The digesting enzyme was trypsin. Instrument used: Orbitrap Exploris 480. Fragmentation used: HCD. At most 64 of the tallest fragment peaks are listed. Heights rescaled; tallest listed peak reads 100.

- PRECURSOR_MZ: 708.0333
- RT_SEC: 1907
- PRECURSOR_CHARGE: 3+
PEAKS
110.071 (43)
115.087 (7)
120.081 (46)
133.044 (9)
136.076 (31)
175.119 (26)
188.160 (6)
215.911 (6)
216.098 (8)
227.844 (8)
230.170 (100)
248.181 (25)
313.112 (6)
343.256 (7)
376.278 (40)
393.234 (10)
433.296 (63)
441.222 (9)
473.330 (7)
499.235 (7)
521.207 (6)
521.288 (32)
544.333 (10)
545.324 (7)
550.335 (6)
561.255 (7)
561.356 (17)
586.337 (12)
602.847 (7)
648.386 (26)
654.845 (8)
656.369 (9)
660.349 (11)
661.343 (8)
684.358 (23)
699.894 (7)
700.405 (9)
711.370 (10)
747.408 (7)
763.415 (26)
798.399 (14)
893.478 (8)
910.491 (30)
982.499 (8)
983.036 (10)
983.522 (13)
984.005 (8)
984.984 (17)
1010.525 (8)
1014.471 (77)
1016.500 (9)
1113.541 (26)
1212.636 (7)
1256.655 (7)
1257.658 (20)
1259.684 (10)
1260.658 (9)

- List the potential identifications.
  (tmt)-YQYNTDVVFDSQGK(tmt) - 99%

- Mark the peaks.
  120.08: Imm-F, 136.08: Imm-Y, 216.10: int NT, 230.17: intact tag, 376.28: y1, 393.23: b1, 433.30: y2, 521.29: b2, 544.33: y3-NH3, 561.36: y3, 648.39: y4, 656.37: a3, 684.36: b3, 763.42: y5, 798.40: b4, 910.49: y6, 1014.47: b6, 1113.54: b7

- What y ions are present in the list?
  y1, y2, y3, y4, y5 and y6.

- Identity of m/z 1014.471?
  Peak at m/z 1014.471, assigned b6: the first 6 residues (YQYNTD), charge 1+.

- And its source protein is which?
  Pantetheinase (VNN1, O95497), residues 158 to 171.